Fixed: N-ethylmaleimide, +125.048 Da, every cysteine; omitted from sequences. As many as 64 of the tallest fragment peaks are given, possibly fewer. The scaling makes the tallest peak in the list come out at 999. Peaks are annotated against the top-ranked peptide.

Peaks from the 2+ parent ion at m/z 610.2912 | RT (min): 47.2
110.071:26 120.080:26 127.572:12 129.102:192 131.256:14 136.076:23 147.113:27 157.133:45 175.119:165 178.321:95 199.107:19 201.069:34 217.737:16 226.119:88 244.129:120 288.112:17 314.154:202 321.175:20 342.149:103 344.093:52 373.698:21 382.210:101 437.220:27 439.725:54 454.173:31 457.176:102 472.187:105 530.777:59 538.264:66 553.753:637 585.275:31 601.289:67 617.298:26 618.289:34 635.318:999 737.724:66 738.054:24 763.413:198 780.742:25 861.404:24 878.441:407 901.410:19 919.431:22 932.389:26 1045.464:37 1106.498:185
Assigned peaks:
y1 +R 175.119
y3 +FD 437.220
y4 +T 538.264
y5 +P 635.318
y6 +K 763.413
y6^2+ 382.210
y7 +D 878.441
y7^2+ 439.725
y8 +C 1106.498
y8^2+ 553.753
b2 +IC 342.149
b3 +D 457.176
b4 +K 585.275
b8 1045.464
y5-NH3 618.289
y6-NH3^2+ 373.698
a2 314.154
precursor-H2O^2+ 601.289
int. PT 199.107
int. DK 244.129
int. CD 344.093
int. CDK 472.187
immonium F 120.080
Top hit: ICDKPTFDR
Estimated confidence: confident, 99%
Mods: only the fixed ones
Molecular formula: C53H82N14O17S
Mass error: -2.0 ppm
Share of listed intensity explained: 80%
Backbone bonds with an ion: 7 of 8
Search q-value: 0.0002
Residues the ladder does not order: F7-D8

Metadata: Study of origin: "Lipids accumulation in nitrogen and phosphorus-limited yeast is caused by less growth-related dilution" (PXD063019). Species listed for the study: Yarrowia lipolytica and Rhodotorula toruloides. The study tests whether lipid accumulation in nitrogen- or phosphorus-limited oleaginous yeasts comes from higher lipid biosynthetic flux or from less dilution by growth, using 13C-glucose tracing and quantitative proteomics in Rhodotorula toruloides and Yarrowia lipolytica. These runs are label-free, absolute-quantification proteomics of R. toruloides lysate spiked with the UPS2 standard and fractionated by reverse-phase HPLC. Experimental condition: strain: IFO0880; material: cells; method: label-free data-dependent acquisition, Orbitrap Fusion Lumos. Digested with trypsin. Spectra were acquired by HCD fragmentation.